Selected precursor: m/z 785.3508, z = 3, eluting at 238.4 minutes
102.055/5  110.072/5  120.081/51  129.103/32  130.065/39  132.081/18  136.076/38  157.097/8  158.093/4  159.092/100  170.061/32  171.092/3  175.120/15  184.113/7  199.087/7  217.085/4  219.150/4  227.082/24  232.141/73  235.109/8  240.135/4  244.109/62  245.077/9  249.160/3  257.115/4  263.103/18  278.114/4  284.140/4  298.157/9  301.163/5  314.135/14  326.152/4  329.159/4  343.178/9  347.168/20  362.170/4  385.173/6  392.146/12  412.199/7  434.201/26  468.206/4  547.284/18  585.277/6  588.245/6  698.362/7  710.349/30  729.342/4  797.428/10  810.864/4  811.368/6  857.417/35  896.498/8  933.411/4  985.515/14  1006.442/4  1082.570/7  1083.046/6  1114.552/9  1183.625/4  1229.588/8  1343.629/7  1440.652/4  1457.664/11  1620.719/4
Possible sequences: {"WGVFDEYNNDEKFYLSN(deam)GR": 0.99}
Bond coverage: 15 of 18; Precursor neutral mass: 2353.031 Da; Residues the ladder does not order: W1-G2, F4-E6
Ions assigned: 159.092 is Imm-W, 232.141 is y2, 244.109 is b2, 120.081 is Imm-F, 136.076 is Imm-Y, 857.417 is y7, 129.103 is GV-28 internal, 710.349 is y6, 434.201 is y4, 347.168 is y3, 547.284 is y5, 263.103 is FD internal, 175.120 is y1, 985.515 is y8, 392.146 is FDE internal, 1457.664 is y12, 343.178 is b3, 1114.552 is y9, 245.077 is DE internal, 157.097 is GV internal, 235.109 is FD-28 internal, 1229.588 is y10, 1343.629 is y11, 811.368 is y13^2 13C, 102.055 is Imm-E, 278.114 is YN internal, 1006.442 is y16^2, 1440.652 is y12-17, 329.159 is y3-18, 729.342 is y12^2, 362.170 is VFD internal, 158.093 is y1-17, 810.864 is y13^2, 217.085 is DE-28 internal

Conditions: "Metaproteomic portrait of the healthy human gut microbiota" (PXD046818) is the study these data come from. Re-analysis of ten public label-free fecal metaproteomics datasets from healthy adults across several countries, aiming to define core and variable gut microbial functions and taxon contributions to metabolic pathways. Results are rank-based or averaged across datasets because preparation and analytical methods differ. Recorded for this sample: organism: human gut metagenome; material: feces; clinical group: healthy. The digestion used trypsin. Fragmentation by HCD; spectra measured on orbitrap.